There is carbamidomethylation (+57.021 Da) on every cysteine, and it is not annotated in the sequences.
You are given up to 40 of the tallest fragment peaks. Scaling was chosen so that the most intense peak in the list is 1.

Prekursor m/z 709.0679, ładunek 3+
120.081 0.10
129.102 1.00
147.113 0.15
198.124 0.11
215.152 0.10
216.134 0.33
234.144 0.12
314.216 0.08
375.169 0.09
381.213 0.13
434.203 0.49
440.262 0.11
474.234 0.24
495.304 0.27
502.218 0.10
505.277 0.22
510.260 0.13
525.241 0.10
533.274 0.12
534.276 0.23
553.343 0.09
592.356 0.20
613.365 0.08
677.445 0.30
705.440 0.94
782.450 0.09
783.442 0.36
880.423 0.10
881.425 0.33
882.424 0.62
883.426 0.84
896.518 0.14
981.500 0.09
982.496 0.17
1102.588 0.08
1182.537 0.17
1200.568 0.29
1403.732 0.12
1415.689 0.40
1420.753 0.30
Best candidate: AGRPIPIPGAGNQITQ[+0.9840]LGHVK (70%); AGRPIPIPGAGN[+0.9840]QITQLGHVK (15%); something else (15%)
Species: Brachypodium distachyon
Interpreted peaks under the best match: y1-H2O 129.102; y1 147.113; y4 440.262; b5 495.304; internal PGAGNQ 525.241; y5 553.343; b6 592.356; a7 677.445; b7 705.440; y7 783.442; y8 896.518; y14-NH3 1403.732; y14 1420.753

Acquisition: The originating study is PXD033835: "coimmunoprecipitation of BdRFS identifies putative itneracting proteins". The sample was prepared from Brachypodium distachyon. The proteins had been digested by trypsin. What were the spectra measured on? Q Exactive HF. The peak lists were processed by MaxQuant, which moves fragments of known charge to their 1+ m/z.